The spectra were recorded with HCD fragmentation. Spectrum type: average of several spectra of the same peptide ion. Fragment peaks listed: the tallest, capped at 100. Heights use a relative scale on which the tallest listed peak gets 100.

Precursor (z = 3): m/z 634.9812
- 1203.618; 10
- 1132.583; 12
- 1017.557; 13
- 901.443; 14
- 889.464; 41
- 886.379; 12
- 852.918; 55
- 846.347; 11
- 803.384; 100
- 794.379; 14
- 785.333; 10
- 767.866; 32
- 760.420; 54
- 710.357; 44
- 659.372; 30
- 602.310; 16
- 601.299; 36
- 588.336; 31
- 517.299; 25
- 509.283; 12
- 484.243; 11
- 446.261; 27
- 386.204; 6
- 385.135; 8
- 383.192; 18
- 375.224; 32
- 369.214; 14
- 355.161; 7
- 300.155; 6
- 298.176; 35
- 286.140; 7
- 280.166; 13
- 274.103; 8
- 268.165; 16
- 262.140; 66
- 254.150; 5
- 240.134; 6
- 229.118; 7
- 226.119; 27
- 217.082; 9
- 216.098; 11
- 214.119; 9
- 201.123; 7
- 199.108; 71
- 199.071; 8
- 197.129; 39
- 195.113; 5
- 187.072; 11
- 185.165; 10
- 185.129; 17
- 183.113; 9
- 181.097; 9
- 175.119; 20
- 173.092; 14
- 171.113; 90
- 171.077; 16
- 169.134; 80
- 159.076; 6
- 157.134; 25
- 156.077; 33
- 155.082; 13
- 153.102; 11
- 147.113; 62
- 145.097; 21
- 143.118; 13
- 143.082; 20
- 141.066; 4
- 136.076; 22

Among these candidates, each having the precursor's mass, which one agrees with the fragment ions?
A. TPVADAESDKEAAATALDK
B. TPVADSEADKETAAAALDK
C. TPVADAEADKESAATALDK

The answer is B, TPVADSEADKETAAAALDK. A count of matched b and y ions gives 19 for A, 24 for B and 14 for C.

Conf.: 99%
Labelled peaks: 803.384 [y16^2], 171.113 [a2], 169.134 [PV-CO internal], 199.108 [b2], 262.140 [y2], 147.113 [y1], 852.918 [y17^2], 760.420 [y8], 710.357 [y14^2], 889.464 [y9], 197.129 [PV internal], 601.299 [y18^3], 298.176 [b3], 375.224 [y3], 767.866 [y15^2], 588.336 [y6], 659.372 [y7], 446.261 [y4], 517.299 [y5], 157.134 [AL-CO internal], 145.097 [TA-CO internal], 143.082 [AA internal], 383.192 [PVAD internal], 185.129 [AL internal], 602.310 [y12^2], 268.165 [PVA internal], 369.214 [b4], 173.092 [TA internal], 901.443 [y18^2], 794.379 [y16-H2O^2], 155.082 [TA-H2O internal], 280.166 [b3-H2O], 1017.557 [y10], 1132.583 [y11], 509.283 [y10^2], 886.379 [b9], 484.243 [b5], 187.072 [AD internal], 1203.618 [y12], 181.097 [b2-H2O], 217.082 [SE internal], 214.119 [AAA internal], 199.071 [SE-H2O internal], 274.103 [ADS internal], 201.123 [LD-CO internal], 229.118 [LD internal], 286.140 [VAD internal], 159.076 [AD-CO internal], 300.155 [ALD internal]